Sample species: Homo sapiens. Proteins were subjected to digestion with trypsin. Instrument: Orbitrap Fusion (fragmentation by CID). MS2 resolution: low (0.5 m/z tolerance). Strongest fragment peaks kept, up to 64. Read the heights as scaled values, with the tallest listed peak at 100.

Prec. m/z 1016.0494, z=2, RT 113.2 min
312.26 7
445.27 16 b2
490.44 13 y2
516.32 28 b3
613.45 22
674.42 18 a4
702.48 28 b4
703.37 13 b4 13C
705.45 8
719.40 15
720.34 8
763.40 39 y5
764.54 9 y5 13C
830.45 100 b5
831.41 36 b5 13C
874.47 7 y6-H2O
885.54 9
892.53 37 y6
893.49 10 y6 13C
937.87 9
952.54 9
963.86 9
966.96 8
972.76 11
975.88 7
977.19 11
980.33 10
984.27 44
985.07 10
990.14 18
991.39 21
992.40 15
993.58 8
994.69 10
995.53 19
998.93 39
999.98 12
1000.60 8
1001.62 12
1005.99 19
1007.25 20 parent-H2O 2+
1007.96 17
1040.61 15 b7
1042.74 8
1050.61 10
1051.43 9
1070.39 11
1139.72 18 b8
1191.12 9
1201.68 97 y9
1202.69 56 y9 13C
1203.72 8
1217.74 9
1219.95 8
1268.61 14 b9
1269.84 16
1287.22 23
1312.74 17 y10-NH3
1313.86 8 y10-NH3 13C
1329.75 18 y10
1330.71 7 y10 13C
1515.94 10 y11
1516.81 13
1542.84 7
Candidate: (+229.16)-SQAWQPLVEGSENK(+229.16)
Certainty: 0.99
Lower-ranked matches: none
Modifications: a TMT 6/10/11-plex tag on the N-terminus and a TMT 6/10/11-plex tag on K14; Molecular formula: C84[13C]8H145N21[15N]2O28; Error: +0.2 ppm; Share of listed intensity explained: 55%; Backbone bonds with an ion: 8 of 13; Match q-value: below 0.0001; Protein match: Supervillin (SVIL, O95425); Precursor neutral mass: 2030.084 Da; Residues whose order the peaks leave open: S1-Q2, P6-L7, G10-E12, N13-K14